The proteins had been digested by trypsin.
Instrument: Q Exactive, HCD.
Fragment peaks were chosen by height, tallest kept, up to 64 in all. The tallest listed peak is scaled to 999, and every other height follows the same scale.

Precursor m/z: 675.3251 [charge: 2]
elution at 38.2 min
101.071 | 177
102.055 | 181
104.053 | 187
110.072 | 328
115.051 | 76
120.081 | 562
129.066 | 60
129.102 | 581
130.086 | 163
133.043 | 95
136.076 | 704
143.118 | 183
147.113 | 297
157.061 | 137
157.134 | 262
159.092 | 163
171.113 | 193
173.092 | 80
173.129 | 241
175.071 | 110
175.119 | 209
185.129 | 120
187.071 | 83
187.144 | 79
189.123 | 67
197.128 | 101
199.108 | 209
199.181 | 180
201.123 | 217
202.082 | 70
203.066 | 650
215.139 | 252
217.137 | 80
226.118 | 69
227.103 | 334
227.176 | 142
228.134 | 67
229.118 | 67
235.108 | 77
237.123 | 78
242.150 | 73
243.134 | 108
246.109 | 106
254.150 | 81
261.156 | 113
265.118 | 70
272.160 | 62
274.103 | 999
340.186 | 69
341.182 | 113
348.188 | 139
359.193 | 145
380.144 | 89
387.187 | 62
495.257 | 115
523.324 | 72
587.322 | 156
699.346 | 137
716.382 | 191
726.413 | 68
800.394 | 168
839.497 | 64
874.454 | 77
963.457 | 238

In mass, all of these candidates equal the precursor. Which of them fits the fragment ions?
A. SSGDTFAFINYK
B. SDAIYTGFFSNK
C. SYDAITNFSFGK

B, SDAIYTGFFSNK.

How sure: firm, 99%
Peak identities: b3 at 274.103, Imm-Y at 136.076, b2 at 203.066, y1-H2O at 129.102, Imm-F at 120.081, y1 at 147.113, y8 at 963.457, y7 at 800.394, y1-NH3 at 130.086, a4 at 359.193, y3 at 348.188, y6 at 699.346, y4 at 495.257, y2 at 261.156, a2 at 175.071, a3 at 246.109, b4 at 387.187